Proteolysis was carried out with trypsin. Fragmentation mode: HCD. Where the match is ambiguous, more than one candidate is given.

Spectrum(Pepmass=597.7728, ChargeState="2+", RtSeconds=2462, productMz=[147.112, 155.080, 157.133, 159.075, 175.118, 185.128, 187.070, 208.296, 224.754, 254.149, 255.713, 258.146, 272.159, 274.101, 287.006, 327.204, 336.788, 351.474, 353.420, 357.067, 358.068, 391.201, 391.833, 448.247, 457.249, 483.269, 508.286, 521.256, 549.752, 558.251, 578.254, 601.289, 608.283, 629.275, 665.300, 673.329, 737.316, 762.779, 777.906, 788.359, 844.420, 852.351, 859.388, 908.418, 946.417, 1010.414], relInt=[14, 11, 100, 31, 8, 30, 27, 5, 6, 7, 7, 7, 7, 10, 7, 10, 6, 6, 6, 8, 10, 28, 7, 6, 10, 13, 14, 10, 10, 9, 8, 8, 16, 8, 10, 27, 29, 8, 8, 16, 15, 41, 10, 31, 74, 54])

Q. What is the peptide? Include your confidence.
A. AISADESAM(+15.99)QR
Estimated probability: 99%
Runners-up: nothing close

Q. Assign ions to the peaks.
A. 157.13 is a(2)+; 946.42 is y(9)-CH4SO+; 1010.41 is y(9)+; 852.35 is y(7)+; 185.13 is b(2)+; 737.32 is y(6)+; 608.28 is y(5)+; 859.39 is y(8)-CH4SO+; 274.10 is SAD internal; 457.25 is y(4)-CH4SO+; 521.26 is y(4)+; 175.12 is y(1)+; 254.15 is b(3)-H2O+; 272.16 is b(3)+

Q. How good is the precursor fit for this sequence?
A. The theoretical m/z is 597.7746, which gives an error of -3.0 ppm.

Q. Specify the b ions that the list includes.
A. b2 and b3.